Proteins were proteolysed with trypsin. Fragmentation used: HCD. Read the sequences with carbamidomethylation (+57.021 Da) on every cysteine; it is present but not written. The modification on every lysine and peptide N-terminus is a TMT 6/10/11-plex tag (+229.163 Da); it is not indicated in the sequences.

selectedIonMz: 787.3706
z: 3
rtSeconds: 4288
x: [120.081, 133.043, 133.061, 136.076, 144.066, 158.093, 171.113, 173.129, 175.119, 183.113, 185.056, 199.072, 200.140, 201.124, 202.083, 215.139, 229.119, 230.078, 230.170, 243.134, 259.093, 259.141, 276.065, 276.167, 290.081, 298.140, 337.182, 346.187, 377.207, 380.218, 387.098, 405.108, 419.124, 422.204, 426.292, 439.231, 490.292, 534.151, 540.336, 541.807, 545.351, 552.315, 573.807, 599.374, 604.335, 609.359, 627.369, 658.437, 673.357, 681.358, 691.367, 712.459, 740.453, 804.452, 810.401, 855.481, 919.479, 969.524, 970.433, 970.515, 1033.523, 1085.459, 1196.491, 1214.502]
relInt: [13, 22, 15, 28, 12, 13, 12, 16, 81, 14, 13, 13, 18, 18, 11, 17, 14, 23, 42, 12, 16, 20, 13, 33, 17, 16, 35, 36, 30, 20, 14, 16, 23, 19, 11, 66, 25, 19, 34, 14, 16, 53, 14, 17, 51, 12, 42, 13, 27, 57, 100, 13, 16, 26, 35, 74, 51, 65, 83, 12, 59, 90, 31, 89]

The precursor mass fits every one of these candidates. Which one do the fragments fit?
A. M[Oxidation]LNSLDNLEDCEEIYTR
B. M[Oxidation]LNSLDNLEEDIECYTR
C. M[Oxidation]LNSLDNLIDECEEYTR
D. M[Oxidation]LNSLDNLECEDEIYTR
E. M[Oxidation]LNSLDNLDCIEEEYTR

Answer: A
Matched b and y ions: 16 for A, 12 for B, 11 for C, 14 for D and 11 for E.

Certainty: 0.99
Labelled peaks:
mz,ion
133.043,immonium C(cam)
136.076,immonium Y
158.093,y1-NH3
173.129,int(SL-CO)
175.119,y1
183.113,int(SL-H2O)
201.124,int(SL)
202.083,int(NS)
215.139,int(LE-CO)
229.119,int(LD)
230.078,int(DN)
230.170,tag ion
243.134,int(LE)
259.093,int(EE)
259.141,y2-NH3
276.065,int(DC)
276.167,y2
290.081,int(CE)
377.207,b1
387.098,int(EDC-H2O)
405.108,int(EDC)
419.124,int(CEE)
422.204,y3-NH3
426.292,b2-CH4SO
439.231,y3
490.292,b2
534.151,int(EDCE)
540.336,b3-CH4SO
552.315,y4
604.335,b3
627.369,b4-CH4SO
673.357,b4-H2O
681.358,y5
691.367,b4
740.453,b5-CH4SO
804.452,b5
810.401,y6
855.481,b6-CH4SO
919.479,b6
969.524,b7-CH4SO
970.433,y7
1033.523,b7
1085.459,y8
1196.491,y9-H2O
1214.502,y9